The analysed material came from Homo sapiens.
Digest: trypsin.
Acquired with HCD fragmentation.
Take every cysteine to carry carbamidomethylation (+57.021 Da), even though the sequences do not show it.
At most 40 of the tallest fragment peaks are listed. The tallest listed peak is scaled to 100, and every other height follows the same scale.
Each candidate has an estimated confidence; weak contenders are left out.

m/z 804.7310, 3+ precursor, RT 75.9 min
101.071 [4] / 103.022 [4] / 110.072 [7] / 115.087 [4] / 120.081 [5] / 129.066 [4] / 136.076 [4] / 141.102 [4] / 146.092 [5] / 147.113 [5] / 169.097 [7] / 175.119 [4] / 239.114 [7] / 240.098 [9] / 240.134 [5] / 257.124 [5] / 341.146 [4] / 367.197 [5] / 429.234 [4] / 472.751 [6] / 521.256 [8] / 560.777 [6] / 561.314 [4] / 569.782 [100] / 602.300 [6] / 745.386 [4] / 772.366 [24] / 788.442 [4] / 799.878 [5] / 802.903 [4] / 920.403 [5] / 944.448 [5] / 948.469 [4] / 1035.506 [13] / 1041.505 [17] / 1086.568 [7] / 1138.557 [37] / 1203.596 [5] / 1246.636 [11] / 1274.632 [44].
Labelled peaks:
147.113,y1 +K
772.366,y7
944.448,y9 +TA
1041.505,y10 +P
521.256,y10++
1138.557,y11 +P
569.782,y11++
561.314,b5
788.442,b7 +LN
948.469,b8 +C
1035.506,b9 +S
1203.596,b11 +PA
602.300,b11++
1274.632,b12 +A
560.777,y11-H2O++
1246.636,a12
141.102,internal PA-CO
169.097,internal PA
240.134,internal PAA
367.197,internal APPT
120.081,Imm-F
Plausible peptides:
1) RFSGLLNCSPAAPPTAPPACEAK, 90%
PTMs: only the fixed ones; Formula: C104H166N30O32S2; Monoisotopic mass: 2411.1726 Da; Source protein: Immediate early response gene 2 protein (IER2, Q9BTL4); Neutral mass: 2411.171 Da; Order not shown by the fragments: R1-L5, L6-N7, P10-A11, T15-A16, P17-A22